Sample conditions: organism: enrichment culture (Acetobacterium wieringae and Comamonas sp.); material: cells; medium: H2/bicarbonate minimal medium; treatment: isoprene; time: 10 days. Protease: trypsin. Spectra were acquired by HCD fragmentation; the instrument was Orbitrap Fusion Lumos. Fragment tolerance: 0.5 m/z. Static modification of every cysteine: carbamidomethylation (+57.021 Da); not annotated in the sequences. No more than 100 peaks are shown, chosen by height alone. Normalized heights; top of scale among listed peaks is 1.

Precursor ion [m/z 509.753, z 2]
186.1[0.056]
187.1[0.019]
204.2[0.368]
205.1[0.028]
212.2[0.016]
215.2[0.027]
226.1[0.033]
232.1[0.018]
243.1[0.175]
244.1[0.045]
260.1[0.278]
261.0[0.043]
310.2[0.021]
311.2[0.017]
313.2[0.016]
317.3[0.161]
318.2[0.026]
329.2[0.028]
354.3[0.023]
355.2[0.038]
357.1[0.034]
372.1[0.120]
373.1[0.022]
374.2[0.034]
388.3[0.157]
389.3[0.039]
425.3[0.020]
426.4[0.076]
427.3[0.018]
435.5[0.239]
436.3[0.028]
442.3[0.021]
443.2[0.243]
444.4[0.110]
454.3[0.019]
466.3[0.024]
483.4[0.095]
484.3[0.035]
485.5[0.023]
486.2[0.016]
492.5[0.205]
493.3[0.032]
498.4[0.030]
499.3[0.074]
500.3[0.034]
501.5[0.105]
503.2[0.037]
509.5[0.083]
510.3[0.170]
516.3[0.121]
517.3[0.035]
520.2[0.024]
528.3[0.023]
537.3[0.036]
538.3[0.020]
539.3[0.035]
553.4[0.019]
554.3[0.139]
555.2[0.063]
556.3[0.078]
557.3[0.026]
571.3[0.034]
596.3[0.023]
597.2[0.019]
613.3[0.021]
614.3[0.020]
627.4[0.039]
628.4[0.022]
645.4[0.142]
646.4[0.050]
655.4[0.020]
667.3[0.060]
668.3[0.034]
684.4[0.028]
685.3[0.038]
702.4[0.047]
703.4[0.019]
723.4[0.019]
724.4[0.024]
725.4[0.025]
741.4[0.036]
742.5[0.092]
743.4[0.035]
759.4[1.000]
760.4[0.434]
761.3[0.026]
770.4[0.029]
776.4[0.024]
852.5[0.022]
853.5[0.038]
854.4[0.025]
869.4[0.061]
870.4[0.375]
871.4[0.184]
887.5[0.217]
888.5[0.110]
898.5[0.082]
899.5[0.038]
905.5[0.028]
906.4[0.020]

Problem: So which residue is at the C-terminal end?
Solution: K (lysine).

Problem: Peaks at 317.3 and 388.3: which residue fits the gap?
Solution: The separation is 71.0, consistent with alanine (A) at residue mass 71.0.

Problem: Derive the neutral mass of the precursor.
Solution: The neutral mass is 1017.491 Da, from (m/z − 1.00728) × 2.

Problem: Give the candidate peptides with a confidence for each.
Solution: MQNEQAIGK
Confidence: 0.99
Next best: none in contention

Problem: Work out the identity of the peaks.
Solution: 759.4 y7+; 760.4 y7+ 13C; 870.4 y8-NH3+; 204.2 y2+; 260.1 b2+; 435.5 y8-H2O++; 887.5 y8+; 871.4 y8-NH3+ 13C; 243.1 b2-NH3+; 317.3 y3+; 388.3 y4+; 645.4 y6+; 516.3 y5+; 888.5 y8+ 13C; 742.5 y7-NH3+; 499.3 y5-NH3+; 646.4 y6+ 13C; 702.4 b6+; 627.4 y6-H2O+; 389.3 y4+ 13C; 685.3 b6-NH3+; 503.2 b4+; 741.4 y7-H2O+; 743.4 y7-NH3+ 13C; 517.3 y5+ 13C; 374.2 b3+; 357.1 b3-NH3+; 684.4 b6-H2O+; 613.3 b5-H2O+; 703.4 b6+ 13C; 232.1 a2+

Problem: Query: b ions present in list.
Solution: b2, b3, b4 and b6.